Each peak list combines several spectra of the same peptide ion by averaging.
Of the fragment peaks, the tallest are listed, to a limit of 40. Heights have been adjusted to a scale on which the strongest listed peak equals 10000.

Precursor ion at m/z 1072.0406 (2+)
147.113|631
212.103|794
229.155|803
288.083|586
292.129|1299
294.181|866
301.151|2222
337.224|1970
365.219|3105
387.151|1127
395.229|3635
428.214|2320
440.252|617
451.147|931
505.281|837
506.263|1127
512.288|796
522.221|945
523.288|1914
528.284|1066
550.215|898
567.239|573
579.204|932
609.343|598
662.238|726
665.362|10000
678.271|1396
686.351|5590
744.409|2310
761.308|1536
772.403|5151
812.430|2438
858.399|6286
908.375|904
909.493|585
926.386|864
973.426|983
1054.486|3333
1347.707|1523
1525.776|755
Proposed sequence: KLIQLMNETVDGDYQTFK - highly likely
PTMs: none; Molecular formula: C95H151N23O31S; Protein: Pyruvate dehydrogenase E1 component (aceE, P0AFG8); Residues: 310-327; Taxon: Escherichia coli; Order not fixed by the main ion series: K1-V10, G12-D13
Matched peaks:
ion	m/z
y1 +K	147.113
y2 +F	294.181
y3 +T	395.229
y4 +Q	523.288
y5 +Y	686.351
y7 +GD	858.399
y8 +D	973.426
y4-H2O	505.281
y4-NH3	506.263
y9-H2O	1054.486
internal-DGD	288.083
internal-VDGD	387.151
internal-DGDY	451.147

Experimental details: Sampled organism(s): Escherichia coli. Fragmentation used: HCD.